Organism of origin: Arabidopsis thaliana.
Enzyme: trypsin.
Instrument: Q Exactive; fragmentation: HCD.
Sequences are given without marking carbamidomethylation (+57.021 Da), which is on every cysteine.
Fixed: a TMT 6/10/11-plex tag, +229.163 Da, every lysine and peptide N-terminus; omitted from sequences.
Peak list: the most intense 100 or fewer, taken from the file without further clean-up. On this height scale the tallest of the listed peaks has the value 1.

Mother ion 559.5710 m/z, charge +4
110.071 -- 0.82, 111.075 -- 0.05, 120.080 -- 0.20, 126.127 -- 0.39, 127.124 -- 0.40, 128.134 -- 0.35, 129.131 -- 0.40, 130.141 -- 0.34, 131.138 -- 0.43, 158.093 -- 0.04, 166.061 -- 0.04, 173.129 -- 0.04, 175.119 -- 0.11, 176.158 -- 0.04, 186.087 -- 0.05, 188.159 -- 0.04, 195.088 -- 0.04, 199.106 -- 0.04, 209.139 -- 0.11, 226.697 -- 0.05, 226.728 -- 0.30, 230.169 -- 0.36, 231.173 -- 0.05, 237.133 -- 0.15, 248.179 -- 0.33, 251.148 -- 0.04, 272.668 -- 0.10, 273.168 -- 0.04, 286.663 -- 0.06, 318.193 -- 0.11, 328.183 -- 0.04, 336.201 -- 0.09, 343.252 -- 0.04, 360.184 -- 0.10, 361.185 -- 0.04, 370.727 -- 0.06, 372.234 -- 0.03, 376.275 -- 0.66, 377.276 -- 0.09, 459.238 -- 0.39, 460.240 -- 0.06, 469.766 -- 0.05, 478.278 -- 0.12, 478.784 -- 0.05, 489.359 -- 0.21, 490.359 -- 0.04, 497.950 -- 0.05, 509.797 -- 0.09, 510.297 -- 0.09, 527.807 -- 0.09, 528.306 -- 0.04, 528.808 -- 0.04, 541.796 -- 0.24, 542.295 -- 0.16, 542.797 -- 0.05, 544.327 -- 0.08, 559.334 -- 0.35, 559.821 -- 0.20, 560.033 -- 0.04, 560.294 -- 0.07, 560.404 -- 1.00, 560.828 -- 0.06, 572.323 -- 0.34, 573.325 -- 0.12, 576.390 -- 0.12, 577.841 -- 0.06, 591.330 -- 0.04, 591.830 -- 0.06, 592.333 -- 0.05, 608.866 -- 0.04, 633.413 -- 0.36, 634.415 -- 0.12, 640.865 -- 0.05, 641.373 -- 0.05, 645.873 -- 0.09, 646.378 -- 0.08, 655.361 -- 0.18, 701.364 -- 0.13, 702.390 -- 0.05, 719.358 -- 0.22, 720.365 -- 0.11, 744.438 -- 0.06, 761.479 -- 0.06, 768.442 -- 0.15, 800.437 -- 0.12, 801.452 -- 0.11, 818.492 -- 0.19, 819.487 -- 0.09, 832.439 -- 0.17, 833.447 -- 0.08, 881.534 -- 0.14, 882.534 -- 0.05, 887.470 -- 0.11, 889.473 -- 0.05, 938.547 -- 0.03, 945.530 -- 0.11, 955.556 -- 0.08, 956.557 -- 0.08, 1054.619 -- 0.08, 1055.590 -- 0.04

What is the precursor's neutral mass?
2234.255 Da [(m/z − 1.00728) × 4].

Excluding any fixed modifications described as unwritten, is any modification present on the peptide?
Yes. Modification entry: oxidation on M4.

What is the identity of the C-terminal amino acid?
Lysine (K).

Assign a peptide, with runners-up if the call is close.
NDIM[Oxidation]LIHVVHGQGSIK
How sure: almost certain

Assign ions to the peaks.
376.275 y1 +K
489.359 y2 +I
576.390 y3 +S
633.413 y4 +G
818.492 y6 +GQ
955.556 y7 +H
478.278 y7 2+
1054.619 y8 +V
645.873 y10 2+ +HV
459.238 b2 +ND
572.323 b3 +I
719.358 b4 +M[Oxidation]
832.439 b5 +L
945.530 b6 +I
541.796 b7 2+ +H
591.330 b8 2+ +V
640.865 b9 2+ +V
744.438 y5-NH3
372.234 y5-H2O 2+
469.766 y7-NH3 2+
655.361 b4-CH4SO
768.442 b5-CH4SO
881.534 b6-CH4SO
544.327 a3
158.093 internal-GQ-CO
186.087 internal-GQ
195.088 internal-HG
209.139 internal-HV-CO
237.133 internal-HV
251.148 internal-IH
336.201 internal-HVV
110.071 Imm-H
230.169 cleaved tag
126.127 reporter
127.124 reporter
128.134 reporter
129.131 reporter
130.141 reporter
131.138 reporter
111.075 Imm-H 13C
231.173 cleaved tag 13C
377.276 y1 13C
460.240 b2 13C
478.784 y7 2+ 13C
490.359 y2 13C
542.295 b7 2+ 13C
542.797 b7 2+ 13C2
573.325 b3 13C
591.830 b8 2+ 13C
592.333 b8 2+ 13C2
634.415 y4 13C
641.373 b9 2+ 13C
646.378 y10 2+ 13C
720.365 b4 13C
819.487 y6 13C
833.447 b5 13C
882.534 b6-CH4SO 13C
956.557 y7 13C

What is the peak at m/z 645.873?
The peak at m/z 645.873 is the ion y10 2+, which here means the last 10 residues (HVVHGQGSIK), charge 2+.

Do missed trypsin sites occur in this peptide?
There are none.

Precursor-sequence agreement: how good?
Theory gives m/z 559.5726; the error is then -2.8 ppm.

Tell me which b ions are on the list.
b2, b3, b4, b5, b6, b7, b8 and b9.